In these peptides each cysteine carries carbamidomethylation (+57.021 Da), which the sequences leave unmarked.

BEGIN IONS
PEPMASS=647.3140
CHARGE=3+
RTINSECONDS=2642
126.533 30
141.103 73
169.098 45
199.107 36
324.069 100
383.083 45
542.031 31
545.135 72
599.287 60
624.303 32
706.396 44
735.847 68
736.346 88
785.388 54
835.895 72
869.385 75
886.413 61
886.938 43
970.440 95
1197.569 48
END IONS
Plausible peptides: {"APTTVSWNITGHDANAER": "high, 90%"}
PTMs: none
Theoretical neutral mass: 1938.9184 Da
Mass error: +0.9 ppm
Cleavages seen: 7 of 17
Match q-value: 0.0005
Protein's organism: Aspergillus oryzae
Peptide ends: one end was not made by the enzyme
Residues whose order the peaks leave open: A1-P2, S6-W7, N8-I9, G11-R18
Interpreted peaks: 970.440 [y9+]; 736.346 [y13++ isotope]; 869.385 [y8+]; 141.103 [a2+]; 835.895 [y15++]; 735.847 [y13++]; 886.413 [y16++]; 599.287 [y11++]; 785.388 [y14++]; 1197.569 [y11+]; 169.098 [b2+]; 199.107 [internal PT]; 624.303 [b12-H2O++]

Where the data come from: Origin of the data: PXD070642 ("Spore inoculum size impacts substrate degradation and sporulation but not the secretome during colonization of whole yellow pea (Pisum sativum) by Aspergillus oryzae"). The study covers Lathyrus oleraceus and Aspergillus oryzae RIB40. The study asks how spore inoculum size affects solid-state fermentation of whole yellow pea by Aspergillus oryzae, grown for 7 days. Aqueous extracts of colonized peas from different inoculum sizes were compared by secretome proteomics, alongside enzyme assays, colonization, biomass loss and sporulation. Sample conditions: material: aqueous extract of colonized pea; time: 7 days; medium: whole yellow pea (solid-state fermentation). Digestion enzyme: trypsin. Analysis was carried out on Orbitrap Exploris 480.